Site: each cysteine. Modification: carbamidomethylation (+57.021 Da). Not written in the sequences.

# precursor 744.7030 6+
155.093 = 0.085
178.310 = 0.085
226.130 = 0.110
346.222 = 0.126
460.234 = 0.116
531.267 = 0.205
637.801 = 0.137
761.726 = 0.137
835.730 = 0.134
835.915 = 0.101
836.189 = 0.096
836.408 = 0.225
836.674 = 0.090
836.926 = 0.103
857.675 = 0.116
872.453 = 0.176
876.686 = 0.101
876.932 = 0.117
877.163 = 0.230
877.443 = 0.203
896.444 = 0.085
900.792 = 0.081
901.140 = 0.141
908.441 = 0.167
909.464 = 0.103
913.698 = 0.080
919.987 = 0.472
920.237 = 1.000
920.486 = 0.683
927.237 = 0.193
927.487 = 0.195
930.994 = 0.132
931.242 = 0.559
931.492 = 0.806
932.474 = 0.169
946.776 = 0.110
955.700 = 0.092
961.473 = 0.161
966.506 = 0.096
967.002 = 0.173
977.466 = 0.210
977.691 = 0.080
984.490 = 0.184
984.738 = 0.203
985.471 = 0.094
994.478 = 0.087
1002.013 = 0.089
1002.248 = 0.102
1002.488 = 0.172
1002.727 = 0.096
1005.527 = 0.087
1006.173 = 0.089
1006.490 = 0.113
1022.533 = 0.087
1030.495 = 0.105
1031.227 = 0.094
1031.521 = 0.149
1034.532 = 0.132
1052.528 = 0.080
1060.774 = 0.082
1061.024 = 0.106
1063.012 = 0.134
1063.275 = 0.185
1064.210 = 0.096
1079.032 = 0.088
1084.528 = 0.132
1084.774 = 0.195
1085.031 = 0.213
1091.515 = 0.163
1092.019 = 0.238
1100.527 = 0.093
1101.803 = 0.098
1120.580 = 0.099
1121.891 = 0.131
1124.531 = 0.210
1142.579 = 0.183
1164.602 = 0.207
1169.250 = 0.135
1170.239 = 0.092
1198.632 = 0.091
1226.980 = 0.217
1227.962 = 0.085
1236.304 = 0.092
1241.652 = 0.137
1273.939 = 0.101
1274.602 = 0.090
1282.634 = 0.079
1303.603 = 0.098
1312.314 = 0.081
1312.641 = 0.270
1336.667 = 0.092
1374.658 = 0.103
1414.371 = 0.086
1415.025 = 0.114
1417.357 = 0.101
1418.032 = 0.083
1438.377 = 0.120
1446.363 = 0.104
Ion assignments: 1092.019 is z18++ 13C, 1124.531 is c9, 531.267 is c5, 872.453 is z15++, 1091.515 is z18++, 961.473 is c8, 637.801 is z11++, 761.726 is c20+++, 346.222 is z3, 460.234 is c4, 226.130 is c2, 1064.210 is c27+++, 1274.602 is z11, 155.093 is c1, 896.444 is c15++
Candidate: HAAYAWPFYKPVDVEALGLHDYCDIIKHPM(+15.99)DMSTIKSK [low]; or HAAYAWPFYKPVDVEALGLHDYCDIIKHPMDM(+15.99)STIKSK [low]
Observed mass: 4462.174 Da

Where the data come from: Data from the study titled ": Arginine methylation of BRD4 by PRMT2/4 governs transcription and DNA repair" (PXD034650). Organism: Homo sapiens. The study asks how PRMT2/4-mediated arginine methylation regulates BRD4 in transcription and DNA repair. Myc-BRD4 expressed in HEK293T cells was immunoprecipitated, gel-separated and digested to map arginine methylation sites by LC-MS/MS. Conditions of this sample: strain: HEK293T; material: Myc-BRD4 immunoprecipitate gel band; genotype: overexpression of Myc-BRD4. The peptides result from digestion with trypsin. The mass spectrometer used was Orbitrap Fusion Lumos, with ETD as the fragmentation method.